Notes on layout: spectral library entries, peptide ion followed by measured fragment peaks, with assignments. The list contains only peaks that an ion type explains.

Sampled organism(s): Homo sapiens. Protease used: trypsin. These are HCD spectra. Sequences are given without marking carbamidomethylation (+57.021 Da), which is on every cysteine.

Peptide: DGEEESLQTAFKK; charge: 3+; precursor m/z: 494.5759
129.102 436 y1-H2O
145.061 481 a2
147.113 301 y1
159.076 137 int. GE-CO
173.056 700 b2
187.071 260 int. GE
231.097 263 int. EE-CO
241.081 380 int. EE-H2O
259.092 278 int. EE
275.207 226 y2
276.171 183 int. FK
284.088 288 b3-H2O
302.098 355 b3
353.201 142 y6-NH3^2
418.253 158 y7^2
422.276 321 y3
461.772 538 y8^2
517.287 492 y9-H2O^2
526.293 487 y9^2
581.807 939 y10-H2O^2
590.813 621 y10^2
594.361 999 y5
646.328 266 y11-H2O^2
655.334 248 y11^2
683.843 161 y12^2
684.347 190 y12^2 isotope
704.407 187 y6-H2O
705.395 350 y6-NH3
722.417 556 y6
835.499 182 y7
922.534 347 y8
Match confidence: confident

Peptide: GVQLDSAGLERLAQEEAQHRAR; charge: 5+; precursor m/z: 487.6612
101.072 124 imm. Q
129.103 528 a2
157.098 132 b2
242.151 71 int. QL
285.157 94 b3
369.712 214 y6^2
434.234 119 y7^2
498.754 145 y8^2
531.948 339 y13^3
569.643 133 y14^3
569.976 215 y14^3 isotope
588.650 783 y15^3
588.984 999 y15^3 isotope
612.326 97 y16^3
612.664 207 y16^3 isotope
641.337 153 y17^3
641.674 244 y17^3 isotope
679.683 184 y18^3
Match confidence: confident

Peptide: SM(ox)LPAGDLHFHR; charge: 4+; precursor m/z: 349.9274
110.073 493 imm. H
120.083 39 imm. F
175.121 493 y1
235.077 932 b2
244.096 80 int. AGD
251.152 151 int. LH
284.162 42 b3-CH4SO
285.137 144 int. HF
295.155 47 y2-NH3
298.660 610 y4^2
312.181 377 y2
348.162 657 b3
355.201 337 y5^2
381.216 72 b4-CH4SO
412.716 87 y6^2
423.203 107 int. GDLH
432.223 86 y7-H2O^2
441.227 630 y7^2
445.217 208 b4
459.251 999 y3
476.746 250 y8^2
596.310 473 y4
709.397 79 y5
Match confidence: confident